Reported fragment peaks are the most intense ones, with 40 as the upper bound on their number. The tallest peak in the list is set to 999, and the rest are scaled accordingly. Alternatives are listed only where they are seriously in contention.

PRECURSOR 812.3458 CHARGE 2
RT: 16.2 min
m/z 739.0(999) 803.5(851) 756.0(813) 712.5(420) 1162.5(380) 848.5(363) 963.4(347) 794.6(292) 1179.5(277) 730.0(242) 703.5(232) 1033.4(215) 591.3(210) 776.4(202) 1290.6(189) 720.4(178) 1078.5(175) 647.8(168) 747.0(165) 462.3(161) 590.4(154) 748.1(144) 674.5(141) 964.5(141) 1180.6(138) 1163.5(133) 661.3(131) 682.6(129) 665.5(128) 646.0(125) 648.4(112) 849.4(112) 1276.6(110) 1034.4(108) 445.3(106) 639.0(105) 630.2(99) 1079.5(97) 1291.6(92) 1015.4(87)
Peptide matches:
- ISEDTDDKEEKGEE (99%)
Modified residues: none | Elemental formula: C64H102N16O33 | Calculated mass: 1622.6795 Da | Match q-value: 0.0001
Assigned peaks:
m/z 739.0(999) [b13 2+] 803.5(851) [p-H2O 2+] 756.0(813) [y13 2+] 712.5(420) [y12 2+] 1162.5(380) [b10] 848.5(363) [y7] 963.4(347) [y8] 794.6(292) [?] 1179.5(277) [y10] 730.0(242) [?] 703.5(232) [?] 1033.4(215) [b9] 591.3(210) [y5] 776.4(202) [b7] 1290.6(189) [b11] 720.4(178) [y6] 1078.5(175) [y9] 647.8(168) [y11 2+] 747.0(165) [y13-H2O 2+] 462.3(161) [y4] 590.4(154) [y10 2+] 748.1(144) [?] 674.5(141) [b12 2+] 964.5(141) [y8 iso1] 1180.6(138) [y10 iso1] 1163.5(133) [b10 iso1] 661.3(131) [b6] 682.6(129) [?] 665.5(128) [?] 646.0(125) [b11 2+] 648.4(112) [?] 849.4(112) [y7 iso1] 1276.6(110) [y11-H2O] 1034.4(108) [b9 iso1] 445.3(106) [b4] 639.0(105) [?] 630.2(99) [?] 1079.5(97) [y9 iso1] 1291.6(92) [b11 iso1] 1015.4(87) [b9-H2O]

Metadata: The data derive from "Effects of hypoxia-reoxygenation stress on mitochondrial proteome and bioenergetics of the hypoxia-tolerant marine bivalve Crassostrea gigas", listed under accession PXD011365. The sample was taken from Magallana gigas. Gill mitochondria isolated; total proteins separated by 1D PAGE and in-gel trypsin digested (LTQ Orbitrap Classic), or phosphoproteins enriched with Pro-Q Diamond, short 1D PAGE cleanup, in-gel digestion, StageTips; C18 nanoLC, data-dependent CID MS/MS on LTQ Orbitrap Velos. Proteins were proteolysed with trypsin. Ion dissociation was performed by CID. Fragment m/z values are accurate only to about 0.5.